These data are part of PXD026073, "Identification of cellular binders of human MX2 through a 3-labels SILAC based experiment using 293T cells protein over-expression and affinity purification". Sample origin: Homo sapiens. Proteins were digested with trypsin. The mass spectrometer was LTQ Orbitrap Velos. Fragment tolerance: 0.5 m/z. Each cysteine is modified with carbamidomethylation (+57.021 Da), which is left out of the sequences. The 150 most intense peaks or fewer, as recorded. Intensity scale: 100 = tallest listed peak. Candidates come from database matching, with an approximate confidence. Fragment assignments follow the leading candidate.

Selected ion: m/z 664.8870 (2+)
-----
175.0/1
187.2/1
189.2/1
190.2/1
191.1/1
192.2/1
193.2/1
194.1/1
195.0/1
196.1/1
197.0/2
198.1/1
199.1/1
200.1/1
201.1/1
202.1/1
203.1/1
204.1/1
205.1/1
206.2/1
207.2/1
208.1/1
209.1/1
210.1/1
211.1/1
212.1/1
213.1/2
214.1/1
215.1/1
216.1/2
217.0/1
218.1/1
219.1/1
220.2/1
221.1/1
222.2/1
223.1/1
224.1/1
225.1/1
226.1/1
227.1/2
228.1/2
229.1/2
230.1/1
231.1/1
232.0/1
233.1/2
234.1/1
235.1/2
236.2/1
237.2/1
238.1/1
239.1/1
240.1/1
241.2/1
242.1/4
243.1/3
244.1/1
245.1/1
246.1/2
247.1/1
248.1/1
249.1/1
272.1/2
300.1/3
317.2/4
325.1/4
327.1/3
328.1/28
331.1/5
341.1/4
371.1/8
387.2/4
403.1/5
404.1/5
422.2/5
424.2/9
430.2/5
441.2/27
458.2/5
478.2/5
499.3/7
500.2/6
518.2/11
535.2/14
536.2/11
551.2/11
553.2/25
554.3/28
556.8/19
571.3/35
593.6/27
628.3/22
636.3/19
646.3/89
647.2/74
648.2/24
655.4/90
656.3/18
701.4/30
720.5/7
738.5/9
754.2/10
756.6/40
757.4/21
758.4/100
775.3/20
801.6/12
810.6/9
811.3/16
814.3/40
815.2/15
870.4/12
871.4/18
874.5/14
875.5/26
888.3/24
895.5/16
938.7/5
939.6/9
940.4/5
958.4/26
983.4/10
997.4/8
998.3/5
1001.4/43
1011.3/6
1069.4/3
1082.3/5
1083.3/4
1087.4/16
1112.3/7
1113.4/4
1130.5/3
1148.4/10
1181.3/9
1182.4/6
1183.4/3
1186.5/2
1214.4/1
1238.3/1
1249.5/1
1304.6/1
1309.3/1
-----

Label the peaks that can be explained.
242.1 [b3], 328.1 [y2], 371.1 [b4], 424.2 [y3-NH3], 430.2 [a5], 441.2 [y3], 458.2 [b5], 535.2 [y9-H2O²⁺], 553.2 [b6-H2O], 554.3 [y4], 571.3 [b6], 628.3 [b7], 655.4 [prec-H2O²⁺], 701.4 [y5], 758.4 [y6], 775.3 [b8], 870.4 [b9-H2O], 871.4 [y7], 888.3 [b9], 958.4 [y8], 1001.4 [b10], 1087.4 [y9], 1130.5 [b11-H2O], 1148.4 [b11]

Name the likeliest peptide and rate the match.
  AAVESLGFILFR[Label:13C(6)] (confidence 0.99)

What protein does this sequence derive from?
26S proteasome non-ATPase regulatory subunit 1 (PSMD1, Q99460), residues 617 to 628.